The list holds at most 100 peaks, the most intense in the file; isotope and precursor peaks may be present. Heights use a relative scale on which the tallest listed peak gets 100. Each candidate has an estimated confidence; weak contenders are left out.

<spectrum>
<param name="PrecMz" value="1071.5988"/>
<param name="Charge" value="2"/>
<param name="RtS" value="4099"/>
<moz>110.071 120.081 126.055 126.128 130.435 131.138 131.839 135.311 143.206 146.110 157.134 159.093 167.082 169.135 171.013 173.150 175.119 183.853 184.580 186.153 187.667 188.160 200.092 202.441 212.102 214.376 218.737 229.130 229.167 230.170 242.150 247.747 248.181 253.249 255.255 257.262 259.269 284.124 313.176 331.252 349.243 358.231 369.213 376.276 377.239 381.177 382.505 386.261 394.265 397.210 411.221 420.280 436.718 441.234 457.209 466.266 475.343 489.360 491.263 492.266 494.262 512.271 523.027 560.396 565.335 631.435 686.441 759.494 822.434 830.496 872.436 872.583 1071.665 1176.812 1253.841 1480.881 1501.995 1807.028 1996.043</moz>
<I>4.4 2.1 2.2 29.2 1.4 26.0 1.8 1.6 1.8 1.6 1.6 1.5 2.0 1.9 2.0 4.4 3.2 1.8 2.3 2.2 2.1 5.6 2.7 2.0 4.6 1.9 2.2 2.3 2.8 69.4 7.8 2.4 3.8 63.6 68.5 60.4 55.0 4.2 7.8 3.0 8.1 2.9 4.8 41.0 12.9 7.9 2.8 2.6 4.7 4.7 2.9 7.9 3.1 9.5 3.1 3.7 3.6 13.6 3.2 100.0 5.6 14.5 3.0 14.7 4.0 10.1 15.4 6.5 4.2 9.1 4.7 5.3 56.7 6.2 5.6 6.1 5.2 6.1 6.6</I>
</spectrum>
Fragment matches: y1 = 376.276; y2 = 475.343; y4 = 686.441; y6 = 830.496; b1 = 377.239; b2 = 492.266; b6 = 872.436; a1 = 349.243; int PEG = 284.124; int PPEG = 381.177; int PEGI = 397.210; int PPEGI = 494.262; imm(F) = 120.081; tag ion = 230.170; tag reporter = 126.128; tag reporter = 131.138
Proposed sequence: [+229.1629]-FDPPEGIVIDGSPNVK[+229.1629], probability 0.90
Mods: a TMT 6/10/11-plex tag on the N-terminus and a TMT 6/10/11-plex tag on K16
Elemental formula: C92[13C]8H158N20[15N]2O29
Theoretical neutral mass: 2141.1774 Da
Precursor error: +2.6 ppm
Intensity explained: 38%
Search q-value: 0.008
Organism: Pisum sativum
Residues whose order the peaks leave open: P3-G6, I7-D10, G11-S12, P13-N14

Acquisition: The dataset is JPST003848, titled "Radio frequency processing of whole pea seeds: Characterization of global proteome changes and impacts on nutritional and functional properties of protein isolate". The sample is from Lathyrus oleraceus subsp. oleraceus. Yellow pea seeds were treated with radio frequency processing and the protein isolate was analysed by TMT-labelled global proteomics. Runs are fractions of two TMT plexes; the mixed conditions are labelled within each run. Sample conditions: material: seed protein isolate. Protein digestion was performed with trypsin. Instrument for these spectra: Q Exactive.